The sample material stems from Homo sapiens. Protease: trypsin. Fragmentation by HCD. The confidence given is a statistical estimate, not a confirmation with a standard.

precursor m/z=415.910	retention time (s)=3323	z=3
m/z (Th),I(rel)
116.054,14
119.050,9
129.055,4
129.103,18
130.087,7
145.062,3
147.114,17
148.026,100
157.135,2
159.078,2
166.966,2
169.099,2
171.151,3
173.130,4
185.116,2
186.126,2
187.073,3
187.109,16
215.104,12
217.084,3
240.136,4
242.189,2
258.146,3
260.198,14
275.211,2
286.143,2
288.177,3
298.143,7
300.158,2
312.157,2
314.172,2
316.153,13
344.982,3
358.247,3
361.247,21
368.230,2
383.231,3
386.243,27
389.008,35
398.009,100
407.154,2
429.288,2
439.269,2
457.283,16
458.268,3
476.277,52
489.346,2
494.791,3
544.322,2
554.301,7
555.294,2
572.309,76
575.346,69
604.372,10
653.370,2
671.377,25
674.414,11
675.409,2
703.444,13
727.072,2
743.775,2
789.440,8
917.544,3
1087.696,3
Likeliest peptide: KGSLADVVDTLK, 0.99
Modified residues: none | Formula: C54H96N14O19 | Calculated mass: 1244.6976 Da | Bonds covered: 9 of 11 | Precursor neutral mass: 1244.708 Da
Explained peaks:
mz,ion
129.103,y1-H2O
130.087,y1-NH3
145.062,internal-GS
147.114,y1
159.078,internal-AD-CO
169.099,b2-NH3
186.126,b2
187.073,internal-AD
187.109,internal-DV-CO
215.104,internal-DV
217.084,internal-DT
240.136,internal-GSL-H2O
242.189,y2-H2O
258.146,internal-GSL
260.198,y2
286.143,internal-ADV
288.177,y5++
298.143,internal-VDT-H2O
300.158,internal-LAD
314.172,internal-DVV
316.153,internal-VDT
358.247,a4
361.247,y3
368.230,b4-H2O
386.243,b4
429.288,a5
439.269,b5-H2O
457.283,b5
458.268,y4-H2O
476.277,y4
554.301,b6-H2O
572.309,b6
575.346,y5
653.370,b7-H2O
671.377,b7
674.414,y6
789.440,y7